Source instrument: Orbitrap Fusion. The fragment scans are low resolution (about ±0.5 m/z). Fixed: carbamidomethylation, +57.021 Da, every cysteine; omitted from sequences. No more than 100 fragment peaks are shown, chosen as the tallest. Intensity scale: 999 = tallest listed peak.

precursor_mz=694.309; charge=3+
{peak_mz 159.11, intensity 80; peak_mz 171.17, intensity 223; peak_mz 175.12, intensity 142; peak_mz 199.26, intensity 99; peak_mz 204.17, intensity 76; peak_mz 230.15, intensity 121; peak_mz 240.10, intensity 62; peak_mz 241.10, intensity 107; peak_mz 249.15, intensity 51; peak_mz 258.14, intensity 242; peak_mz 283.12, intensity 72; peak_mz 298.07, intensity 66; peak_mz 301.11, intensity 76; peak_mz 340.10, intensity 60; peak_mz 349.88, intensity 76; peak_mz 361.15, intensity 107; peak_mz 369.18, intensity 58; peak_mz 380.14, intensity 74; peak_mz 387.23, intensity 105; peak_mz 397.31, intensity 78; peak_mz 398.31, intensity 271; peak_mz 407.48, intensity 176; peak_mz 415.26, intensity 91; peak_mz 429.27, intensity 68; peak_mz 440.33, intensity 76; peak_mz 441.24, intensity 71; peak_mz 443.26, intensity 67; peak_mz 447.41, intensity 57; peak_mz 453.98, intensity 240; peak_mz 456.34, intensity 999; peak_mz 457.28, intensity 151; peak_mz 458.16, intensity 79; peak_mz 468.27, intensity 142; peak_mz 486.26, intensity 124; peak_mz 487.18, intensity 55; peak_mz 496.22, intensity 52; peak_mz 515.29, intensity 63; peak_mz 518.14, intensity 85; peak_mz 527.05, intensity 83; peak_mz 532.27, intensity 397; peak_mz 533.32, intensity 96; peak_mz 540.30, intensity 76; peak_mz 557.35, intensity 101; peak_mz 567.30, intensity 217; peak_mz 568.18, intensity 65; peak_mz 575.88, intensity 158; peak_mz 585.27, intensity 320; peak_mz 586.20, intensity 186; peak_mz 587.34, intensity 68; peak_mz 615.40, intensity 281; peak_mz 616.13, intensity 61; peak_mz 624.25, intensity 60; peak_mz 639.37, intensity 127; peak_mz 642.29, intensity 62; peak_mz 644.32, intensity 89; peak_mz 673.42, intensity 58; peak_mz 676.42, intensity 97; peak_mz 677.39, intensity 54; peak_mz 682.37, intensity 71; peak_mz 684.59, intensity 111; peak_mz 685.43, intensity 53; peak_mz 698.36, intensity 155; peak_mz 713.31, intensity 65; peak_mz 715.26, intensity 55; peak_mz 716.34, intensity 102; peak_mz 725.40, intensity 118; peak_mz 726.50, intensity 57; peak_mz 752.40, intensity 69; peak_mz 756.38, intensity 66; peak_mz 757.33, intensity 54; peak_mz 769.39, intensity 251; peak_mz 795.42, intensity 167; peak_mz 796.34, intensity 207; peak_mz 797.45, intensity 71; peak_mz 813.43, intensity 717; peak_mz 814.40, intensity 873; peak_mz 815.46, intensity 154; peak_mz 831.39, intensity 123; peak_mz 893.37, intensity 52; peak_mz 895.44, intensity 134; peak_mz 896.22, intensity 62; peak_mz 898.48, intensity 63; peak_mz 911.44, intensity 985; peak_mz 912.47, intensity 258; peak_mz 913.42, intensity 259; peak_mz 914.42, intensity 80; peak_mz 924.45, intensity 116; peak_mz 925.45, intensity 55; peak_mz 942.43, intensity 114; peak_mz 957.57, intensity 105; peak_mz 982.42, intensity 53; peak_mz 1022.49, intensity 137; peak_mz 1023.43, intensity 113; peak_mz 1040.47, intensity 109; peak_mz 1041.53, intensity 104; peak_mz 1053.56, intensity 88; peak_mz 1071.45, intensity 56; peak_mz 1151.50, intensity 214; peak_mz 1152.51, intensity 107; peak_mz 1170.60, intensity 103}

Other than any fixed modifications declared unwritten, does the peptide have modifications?
Yes. To be listed: phosphorylation on T17.

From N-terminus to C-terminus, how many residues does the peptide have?
21 residues long.

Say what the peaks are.
175.12 is y1; 361.15 is y2; 532.27 is y4; 713.31 is y5; 911.44 is y7; 456.34 is y7^2; 1040.47 is y8; 171.17 is b2; 258.14 is b3; 429.27 is b6; 486.26 is b7; 585.27 is b8; 642.29 is b9; 913.42 is b12; 1170.60 is b14; 515.29 is y4-17; 615.40 is y5-98; 716.34 is y6-98; 813.43 is y7-98; 893.37 is y7-18; 1151.50 is y9-17; 240.10 is b3-18; 468.27 is b7-18; 567.30 is b8-18; 895.44 is b12-18; 230.15 is a3; 557.35 is a8; 796.34 is y6-18 or b11-18; 814.40 is y6 or b11; 942.43 is y8-98 or y20-98^2; 159.11 is immonium W; 487.18 is b7 isotope; 533.32 is y4 isotope; 568.18 is b8-18 isotope; 914.42 is b12 isotope; 1152.51 is y9-17 isotope

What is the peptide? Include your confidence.
VASGGGGVGDGVQEPTT[+79.9663]GNWR
Est. probability: 0.95
Not ruled out: nothing close

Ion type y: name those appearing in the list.
y1, y2, y4, y5, y7 and y8.

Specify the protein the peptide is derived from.
Dynamin-1-like protein (DNM1L, O00429), residues 570 to 590.

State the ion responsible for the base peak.
The peak at m/z 456.34 comes from y7^2, that is, the last 7 residues (PTTGNWR), charge 2+.